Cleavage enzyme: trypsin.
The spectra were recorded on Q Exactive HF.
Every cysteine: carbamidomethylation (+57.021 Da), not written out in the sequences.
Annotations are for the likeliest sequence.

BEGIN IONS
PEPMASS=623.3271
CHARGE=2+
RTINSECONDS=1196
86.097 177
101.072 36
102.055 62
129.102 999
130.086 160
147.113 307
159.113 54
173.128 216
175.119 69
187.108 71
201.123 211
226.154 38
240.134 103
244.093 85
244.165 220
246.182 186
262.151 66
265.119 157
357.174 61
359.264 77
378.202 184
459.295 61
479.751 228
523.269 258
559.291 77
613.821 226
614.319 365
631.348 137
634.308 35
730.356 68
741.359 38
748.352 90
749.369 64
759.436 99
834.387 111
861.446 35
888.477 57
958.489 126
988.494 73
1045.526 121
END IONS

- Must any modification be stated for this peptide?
  No modification to report.

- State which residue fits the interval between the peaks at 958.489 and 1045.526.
  The gap comes to 87.037. The residue that fits is serine (S), residue mass 87.032.

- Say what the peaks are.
  - 86.10: immonium L/I
- 102.06: immonium E
- 173.13: a2+
- 175.12: y1+
- 201.12: b2+
- 262.15: y2+
- 479.75: y8++
- 523.27: y9++
- 614.32: precursor-H2O++
- 634.31: y5+
- 730.36: y6-H2O+
- 748.35: y6+
- 861.45: y7+
- 958.49: y8+
- 1045.53: y9+

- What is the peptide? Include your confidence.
  SISPLNKDESR
Confidence in the match: almost certain